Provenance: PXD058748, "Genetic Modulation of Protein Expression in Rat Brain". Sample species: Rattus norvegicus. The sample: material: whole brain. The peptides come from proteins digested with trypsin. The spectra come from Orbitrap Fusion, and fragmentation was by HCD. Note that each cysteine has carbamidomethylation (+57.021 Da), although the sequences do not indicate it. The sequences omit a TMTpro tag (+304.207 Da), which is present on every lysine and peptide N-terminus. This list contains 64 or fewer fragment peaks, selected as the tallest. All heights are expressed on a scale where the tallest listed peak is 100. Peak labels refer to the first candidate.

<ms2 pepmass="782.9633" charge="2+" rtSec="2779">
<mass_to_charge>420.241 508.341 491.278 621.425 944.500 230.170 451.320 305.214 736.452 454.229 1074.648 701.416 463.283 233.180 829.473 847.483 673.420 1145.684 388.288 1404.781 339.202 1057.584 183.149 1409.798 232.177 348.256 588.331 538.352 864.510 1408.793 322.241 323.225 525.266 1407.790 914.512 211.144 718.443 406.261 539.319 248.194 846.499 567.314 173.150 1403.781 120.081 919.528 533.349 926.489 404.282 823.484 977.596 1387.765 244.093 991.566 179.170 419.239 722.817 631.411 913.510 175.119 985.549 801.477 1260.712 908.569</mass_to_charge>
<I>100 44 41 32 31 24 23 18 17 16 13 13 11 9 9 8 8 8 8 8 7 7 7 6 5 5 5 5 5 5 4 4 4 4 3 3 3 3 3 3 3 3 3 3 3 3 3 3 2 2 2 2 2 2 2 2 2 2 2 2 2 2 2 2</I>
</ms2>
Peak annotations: y1 +K at 451.320, y2 +G at 508.341, y3 +I at 621.425, y4 +D at 736.452, y5 +Q at 864.510, y6 +L at 977.596, y7 +P at 1074.648, y8 +A at 1145.684, b1 +D at 420.241, b2 +A at 491.278, b3 +P at 588.331, b4 +L at 701.416, b5 +Q at 829.473, b6 +D at 944.500, b7 +I at 1057.584, y4-H2O at 718.443, y5-H2O at 846.499, y5-NH3 at 847.483, b6-H2O at 926.489, a2 at 463.283, a4 at 673.420, a5 at 801.477, PL-CO internal at 183.149, PL internal at 211.144, QD internal at 244.093, PLQ internal at 339.202, PLQD internal at 454.229, PLQDI internal at 567.314, tag ion at 305.214
Leading candidate: DAPLQDIGK
How sure: 99%
Alternatives: n/a
Modified residues: only the fixed ones
Cleavages seen: 8 of 8
From protein: RNA-binding protein NOB1 (Nob1, Q6VEU1)
Location: 17-25
Taxon: Rattus norvegicus
Neutral mass: 1563.912 Da